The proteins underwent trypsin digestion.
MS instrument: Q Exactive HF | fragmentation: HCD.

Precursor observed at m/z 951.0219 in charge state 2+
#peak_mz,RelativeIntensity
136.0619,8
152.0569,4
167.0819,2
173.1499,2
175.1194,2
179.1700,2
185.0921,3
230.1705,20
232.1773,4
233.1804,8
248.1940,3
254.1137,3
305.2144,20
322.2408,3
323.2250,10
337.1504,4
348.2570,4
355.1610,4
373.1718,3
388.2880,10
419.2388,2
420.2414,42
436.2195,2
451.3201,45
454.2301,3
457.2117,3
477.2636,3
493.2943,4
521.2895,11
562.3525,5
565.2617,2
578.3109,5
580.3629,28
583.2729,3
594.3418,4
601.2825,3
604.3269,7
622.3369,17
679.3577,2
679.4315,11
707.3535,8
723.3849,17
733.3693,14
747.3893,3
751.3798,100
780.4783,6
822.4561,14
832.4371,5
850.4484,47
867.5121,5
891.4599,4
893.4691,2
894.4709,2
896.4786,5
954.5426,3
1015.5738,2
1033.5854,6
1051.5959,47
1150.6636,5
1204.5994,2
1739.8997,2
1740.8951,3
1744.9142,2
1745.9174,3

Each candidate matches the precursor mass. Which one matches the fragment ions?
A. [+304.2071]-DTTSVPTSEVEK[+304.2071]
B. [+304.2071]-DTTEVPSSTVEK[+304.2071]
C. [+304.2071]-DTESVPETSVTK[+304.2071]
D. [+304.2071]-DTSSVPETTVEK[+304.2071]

B

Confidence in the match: firm, 99%
Assignments:
167.0819 int PS-H2O
185.0921 int PS
305.2144 whole tag
373.1718 int PSST
420.2414 b1+
451.3201 y1+
493.2943 a2+
521.2895 b2+
562.3525 y2-H2O+
580.3629 y2+
594.3418 a3+
601.2825 int PSSTVE
604.3269 b3-H2O+
622.3369 b3+
679.4315 y3+
723.3849 a4+
733.3693 b4-H2O+
751.3798 b4+
780.4783 y4+
822.4561 a5+
832.4371 b5-H2O+
850.4484 b5+
867.5121 y5+
954.5426 y6+
1033.5854 y7-H2O+
1051.5959 y7+
1150.6636 y8+
1204.5994 b9-H2O+